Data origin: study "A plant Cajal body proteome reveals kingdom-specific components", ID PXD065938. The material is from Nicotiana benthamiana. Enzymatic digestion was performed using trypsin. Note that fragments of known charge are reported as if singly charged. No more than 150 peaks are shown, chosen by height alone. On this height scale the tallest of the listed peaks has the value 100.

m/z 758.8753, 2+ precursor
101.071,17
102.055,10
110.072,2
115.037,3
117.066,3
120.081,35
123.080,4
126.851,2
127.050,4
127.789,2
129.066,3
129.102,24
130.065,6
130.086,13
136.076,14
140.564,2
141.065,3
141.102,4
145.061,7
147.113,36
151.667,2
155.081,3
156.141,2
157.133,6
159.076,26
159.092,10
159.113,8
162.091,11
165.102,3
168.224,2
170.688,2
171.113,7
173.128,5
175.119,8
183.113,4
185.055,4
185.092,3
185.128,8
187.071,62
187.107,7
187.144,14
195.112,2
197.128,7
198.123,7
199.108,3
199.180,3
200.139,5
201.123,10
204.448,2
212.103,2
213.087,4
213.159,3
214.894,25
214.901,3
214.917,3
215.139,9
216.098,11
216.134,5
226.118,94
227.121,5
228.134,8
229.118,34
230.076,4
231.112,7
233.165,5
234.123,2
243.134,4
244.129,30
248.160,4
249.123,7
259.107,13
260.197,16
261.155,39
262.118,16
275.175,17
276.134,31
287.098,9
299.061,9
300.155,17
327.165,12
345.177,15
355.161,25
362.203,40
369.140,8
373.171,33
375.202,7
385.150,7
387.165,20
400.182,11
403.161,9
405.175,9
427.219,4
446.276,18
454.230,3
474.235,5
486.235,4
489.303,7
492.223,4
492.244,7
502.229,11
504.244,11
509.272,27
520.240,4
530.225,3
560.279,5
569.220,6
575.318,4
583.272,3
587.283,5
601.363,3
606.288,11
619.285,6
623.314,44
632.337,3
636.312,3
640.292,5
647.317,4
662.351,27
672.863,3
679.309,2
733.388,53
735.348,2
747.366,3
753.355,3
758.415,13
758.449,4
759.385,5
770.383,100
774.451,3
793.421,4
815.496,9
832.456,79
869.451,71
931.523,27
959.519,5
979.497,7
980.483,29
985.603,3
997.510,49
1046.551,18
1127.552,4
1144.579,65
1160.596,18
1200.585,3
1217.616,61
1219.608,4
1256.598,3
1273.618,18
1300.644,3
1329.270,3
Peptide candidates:
1. GSVEFQVFNFTNK [0.99]
Modified residues: none
Bonds covered: 11 of 12
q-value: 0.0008
Protein: Small ribosomal subunit protein uS15c (rps15, Q3C1P7)
Protein positions: 17-29
Explained peaks: y(1) = 147.11, y(2) = 261.16, y(3) = 362.20, y(4) = 509.27, y(5) = 623.31, y(6) = 770.38, y(7) = 869.45, y(8) = 997.51, y(9) = 1144.58, y(10) = 1273.62, b(2) = 145.06, b(3) = 244.13, b(4) = 373.17, b(5) = 520.24, b(7) = 747.37, b(11) = 1256.60, y(1)-H2O = 129.10, y(1)-NH3 = 130.09, y(3)-NH3 = 345.18, y(4)-NH3 = 492.24, y(5)-NH3 = 606.29, y(6)-NH3 = 753.36, y(8)-H2O = 979.50, y(8)-NH3 = 980.48, y(9)-NH3 = 1127.55, b(2)-H2O = 127.05, b(3)-H2O = 226.12, b(4)-H2O = 355.16, b(5)-H2O = 502.23, a(2) = 117.07, a(3) = 216.13, int SV-CO = 159.11, int SV = 187.11, int QV-CO = 200.14, int VE-CO = 201.12, int TN = 216.10, int QV = 228.13, int VE = 229.12, int FT-H2O = 231.11, int FN-CO = 234.12, int FT = 249.12, int FN = 262.12, int FQ = 276.13, int FQV = 375.20, int EFQ-H2O = 387.17, int EFQ = 405.18, int VEFQ = 504.24, immonium Q = 101.07, immonium E = 102.06, immonium F = 120.08, b(3)-H2O isotope = 227.12